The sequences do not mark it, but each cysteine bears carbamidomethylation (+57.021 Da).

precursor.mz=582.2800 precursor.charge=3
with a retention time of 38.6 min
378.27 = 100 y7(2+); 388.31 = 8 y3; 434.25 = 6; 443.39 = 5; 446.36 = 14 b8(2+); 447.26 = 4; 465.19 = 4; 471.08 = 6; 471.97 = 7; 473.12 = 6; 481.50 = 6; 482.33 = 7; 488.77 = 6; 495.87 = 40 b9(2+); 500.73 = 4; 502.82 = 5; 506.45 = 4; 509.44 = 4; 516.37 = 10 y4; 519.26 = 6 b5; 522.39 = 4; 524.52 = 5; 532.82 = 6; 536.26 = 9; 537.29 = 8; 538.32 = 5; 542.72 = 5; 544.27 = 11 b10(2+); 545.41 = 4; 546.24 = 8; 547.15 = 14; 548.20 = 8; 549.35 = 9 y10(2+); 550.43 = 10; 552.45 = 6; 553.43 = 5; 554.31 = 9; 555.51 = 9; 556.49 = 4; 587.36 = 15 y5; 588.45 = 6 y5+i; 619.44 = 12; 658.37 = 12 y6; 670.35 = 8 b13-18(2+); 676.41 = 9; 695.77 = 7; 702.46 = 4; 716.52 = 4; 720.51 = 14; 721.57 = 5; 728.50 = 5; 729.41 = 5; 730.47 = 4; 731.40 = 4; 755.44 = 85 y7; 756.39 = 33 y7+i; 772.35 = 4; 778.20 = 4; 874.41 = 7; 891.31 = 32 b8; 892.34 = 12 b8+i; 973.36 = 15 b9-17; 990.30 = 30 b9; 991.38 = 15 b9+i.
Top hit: FADANEENVPAAQVNR (prob. 99%)
Molecular formula: C73H113N23O27; Monoisotopic mass: 1743.8176 Da; Mass error: +0.3 ppm; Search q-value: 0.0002; Precursor neutral mass: 1743.818 Da; Stretches of unproven order: F1-N5, E7-N8, V14-R16

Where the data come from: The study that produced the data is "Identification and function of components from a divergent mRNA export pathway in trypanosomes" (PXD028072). Species sampled: Trypanosoma cruzi Dm28c. The enzyme used for digestion was trypsin. Acquisition instrument: LTQ Orbitrap XL ETD. Fragment tolerance: 0.5 m/z.